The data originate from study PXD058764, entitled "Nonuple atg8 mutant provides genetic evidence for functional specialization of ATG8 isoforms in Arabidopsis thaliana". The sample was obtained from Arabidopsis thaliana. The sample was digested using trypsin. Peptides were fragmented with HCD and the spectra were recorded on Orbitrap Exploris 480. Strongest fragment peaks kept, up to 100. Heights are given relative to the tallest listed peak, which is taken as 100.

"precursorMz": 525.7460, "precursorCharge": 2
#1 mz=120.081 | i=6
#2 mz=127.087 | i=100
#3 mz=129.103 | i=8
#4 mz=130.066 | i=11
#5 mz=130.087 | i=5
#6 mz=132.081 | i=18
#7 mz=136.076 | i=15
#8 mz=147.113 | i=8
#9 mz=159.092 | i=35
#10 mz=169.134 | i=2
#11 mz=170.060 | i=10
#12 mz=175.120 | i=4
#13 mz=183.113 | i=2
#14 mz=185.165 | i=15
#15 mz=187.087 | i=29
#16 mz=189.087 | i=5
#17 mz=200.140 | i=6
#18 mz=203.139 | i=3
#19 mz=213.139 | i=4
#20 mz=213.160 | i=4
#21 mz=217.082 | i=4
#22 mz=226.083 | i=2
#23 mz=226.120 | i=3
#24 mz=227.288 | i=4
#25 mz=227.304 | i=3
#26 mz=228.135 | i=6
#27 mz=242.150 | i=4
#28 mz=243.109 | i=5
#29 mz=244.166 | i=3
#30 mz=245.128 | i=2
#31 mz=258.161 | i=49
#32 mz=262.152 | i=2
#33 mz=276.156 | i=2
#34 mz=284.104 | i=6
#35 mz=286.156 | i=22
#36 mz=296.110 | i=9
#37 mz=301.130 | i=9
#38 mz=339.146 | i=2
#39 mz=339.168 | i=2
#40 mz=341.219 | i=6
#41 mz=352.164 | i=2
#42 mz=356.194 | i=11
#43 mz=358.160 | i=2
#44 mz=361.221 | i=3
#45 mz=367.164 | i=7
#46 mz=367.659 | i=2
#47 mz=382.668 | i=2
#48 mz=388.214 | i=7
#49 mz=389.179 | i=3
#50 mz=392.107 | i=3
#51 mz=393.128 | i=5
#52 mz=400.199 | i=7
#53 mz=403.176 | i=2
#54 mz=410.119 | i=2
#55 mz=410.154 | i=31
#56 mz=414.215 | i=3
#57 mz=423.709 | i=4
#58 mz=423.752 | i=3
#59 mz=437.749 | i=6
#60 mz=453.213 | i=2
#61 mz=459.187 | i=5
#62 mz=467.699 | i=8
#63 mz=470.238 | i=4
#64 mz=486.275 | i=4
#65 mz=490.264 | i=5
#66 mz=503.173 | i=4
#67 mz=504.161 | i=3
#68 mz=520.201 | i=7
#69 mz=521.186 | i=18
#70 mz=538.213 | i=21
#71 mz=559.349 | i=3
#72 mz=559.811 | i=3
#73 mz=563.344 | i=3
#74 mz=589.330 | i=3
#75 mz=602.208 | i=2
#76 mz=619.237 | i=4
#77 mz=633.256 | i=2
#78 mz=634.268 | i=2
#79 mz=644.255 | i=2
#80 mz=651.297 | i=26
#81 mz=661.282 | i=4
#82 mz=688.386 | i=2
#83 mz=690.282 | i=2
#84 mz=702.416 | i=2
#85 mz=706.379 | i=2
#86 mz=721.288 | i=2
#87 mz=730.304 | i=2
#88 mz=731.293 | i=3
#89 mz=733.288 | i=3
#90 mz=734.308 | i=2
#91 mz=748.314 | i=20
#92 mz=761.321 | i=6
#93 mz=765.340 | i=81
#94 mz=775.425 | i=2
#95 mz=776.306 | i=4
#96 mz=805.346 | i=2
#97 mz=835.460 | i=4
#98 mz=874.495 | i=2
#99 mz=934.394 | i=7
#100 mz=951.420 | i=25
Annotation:
  147.113 y(1)
  296.110 y(2)
  410.154 y(3)
  538.213 y(4)
  651.297 y(5)
  765.340 y(6)
  951.420 y(7)
  286.156 b(2)
  400.199 b(3)
  129.103 y(1)-H2O
  130.087 y(1)-NH3
  393.128 y(3)-NH3
  520.201 y(4)-H2O
  521.186 y(4)-NH3
  634.268 y(5)-NH3
  748.314 y(6)-NH3
  934.394 y(7)-NH3
  467.699 y(7)-NH3²⁺
  258.161 a(2)
  200.140 int NL-CO
  228.135 int NL
  242.150 int LQ
  243.109 int QN
  301.130 int WN
  356.194 int NLQ
  392.107 int QNC(+45.99)
  414.215 int WNL
  470.238 int NLQN
  159.092 imm. W
Sequences that fit:
#1 VWNLQNC(+45.99)K, probability 0.99
Modified residues: methylthio (MMTS) blocking on C7; Chemical formula: C45H71N13O12S2; Share of listed intensity explained: 52%; Bonds covered: 7 of 7; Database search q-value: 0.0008; Residues whose order the peaks leave open: none